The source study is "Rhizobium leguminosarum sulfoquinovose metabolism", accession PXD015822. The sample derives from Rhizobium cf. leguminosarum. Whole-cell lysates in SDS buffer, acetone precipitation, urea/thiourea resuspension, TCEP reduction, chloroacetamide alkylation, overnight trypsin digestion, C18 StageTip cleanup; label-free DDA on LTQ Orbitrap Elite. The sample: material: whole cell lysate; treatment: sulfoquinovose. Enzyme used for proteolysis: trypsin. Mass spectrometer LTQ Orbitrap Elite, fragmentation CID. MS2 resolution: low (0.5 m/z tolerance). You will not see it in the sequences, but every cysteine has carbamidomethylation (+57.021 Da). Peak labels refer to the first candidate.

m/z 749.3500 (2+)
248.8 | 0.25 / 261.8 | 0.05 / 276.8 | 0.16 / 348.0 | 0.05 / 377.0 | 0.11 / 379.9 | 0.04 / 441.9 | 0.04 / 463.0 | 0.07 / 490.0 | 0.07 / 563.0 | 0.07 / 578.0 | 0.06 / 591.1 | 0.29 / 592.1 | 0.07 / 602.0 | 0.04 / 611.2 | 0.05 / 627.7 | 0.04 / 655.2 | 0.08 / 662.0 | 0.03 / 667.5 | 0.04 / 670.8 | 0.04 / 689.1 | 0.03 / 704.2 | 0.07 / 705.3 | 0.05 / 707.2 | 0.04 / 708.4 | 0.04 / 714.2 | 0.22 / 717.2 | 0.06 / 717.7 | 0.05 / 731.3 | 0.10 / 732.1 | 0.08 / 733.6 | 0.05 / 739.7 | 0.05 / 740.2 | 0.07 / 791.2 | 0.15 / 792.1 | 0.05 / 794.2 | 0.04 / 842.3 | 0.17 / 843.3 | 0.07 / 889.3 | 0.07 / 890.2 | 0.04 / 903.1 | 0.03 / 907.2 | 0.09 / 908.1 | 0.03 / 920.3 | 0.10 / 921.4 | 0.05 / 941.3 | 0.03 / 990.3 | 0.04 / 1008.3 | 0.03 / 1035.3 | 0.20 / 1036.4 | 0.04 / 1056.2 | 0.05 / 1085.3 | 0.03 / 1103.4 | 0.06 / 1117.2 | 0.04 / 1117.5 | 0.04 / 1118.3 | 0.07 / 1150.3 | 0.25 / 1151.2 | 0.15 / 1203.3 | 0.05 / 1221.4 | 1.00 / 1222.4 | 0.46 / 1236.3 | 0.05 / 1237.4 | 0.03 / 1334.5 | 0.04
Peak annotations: 261.8 y2 +DK | 377.0 y3 +D | 490.0 y4 +I | 591.1 y5 +T | 704.2 y6 +I | 791.2 y7 +S | 920.3 y8 +E | 1035.3 y9 +D | 1150.3 y10 +D | 1221.4 y11 +A | 611.2 y11^2 | 1334.5 y12 +L | 276.8 b2 +YL | 348.0 b3 +A | 463.0 b4 +D | 578.0 b5 +D | 707.2 b6 +E | 794.2 b7 +S | 907.2 b8 +I | 1008.3 b9 +T | 1236.3 b11 +ID | 1203.3 y11-18 | 689.1 b6-18 | 889.3 b8-18 | 990.3 b9-18 | 1103.4 b10-18 | 248.8 a2 | 740.2 p-18^2 | 592.1 y5 M+1 | 792.1 y7 M+1 | 890.2 b8-18 M+1 | 908.1 b8 M+1 | 921.4 y8 M+1 | 1036.4 y9 M+1 | 1151.2 y10 M+1 | 1222.4 y11 M+1 | 1237.4 b11 M+1
First choice: YLADDESITIDDK
Chance of being right: 99%
Modifications: none | Calculated monoisotopic mass: 1496.6882 Da | Mass error: -1.9 ppm | Matched intensity: 73% | Bonds covered: 11 of 12 | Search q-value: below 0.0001